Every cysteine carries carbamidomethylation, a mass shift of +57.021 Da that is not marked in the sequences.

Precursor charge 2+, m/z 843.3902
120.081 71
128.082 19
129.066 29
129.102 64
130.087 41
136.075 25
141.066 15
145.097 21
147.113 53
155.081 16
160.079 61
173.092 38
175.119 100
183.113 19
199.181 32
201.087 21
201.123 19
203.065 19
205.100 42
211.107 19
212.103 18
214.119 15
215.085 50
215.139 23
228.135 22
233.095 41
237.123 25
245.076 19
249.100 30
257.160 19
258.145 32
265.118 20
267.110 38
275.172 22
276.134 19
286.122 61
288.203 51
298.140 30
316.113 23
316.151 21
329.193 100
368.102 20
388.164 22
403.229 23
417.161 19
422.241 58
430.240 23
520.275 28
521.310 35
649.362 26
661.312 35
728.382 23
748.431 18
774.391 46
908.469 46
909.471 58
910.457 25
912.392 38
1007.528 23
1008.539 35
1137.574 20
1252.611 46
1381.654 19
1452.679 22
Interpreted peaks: {"175.119": "y1", "183.113": "a2", "211.107": "b2", "329.193": "y3", "430.240": "y4", "661.312": "y6", "774.391": "y7", "912.392": "b8"}
Putative peptide: [Gln->pyro-Glu]-QVEQGCNILCATPGR, very likely
Mods: cyclisation to pyroglutamate on the N-terminus
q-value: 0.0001

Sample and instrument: Derived from Taeniopygia guttata. Sample conditions: run type: fraction series; extract: RIPA buffer protein extract, SDS-PAGE in-gel tryptic digest. Cleavage enzyme: trypsin. Spectra from Q Exactive, fragmentation method HCD.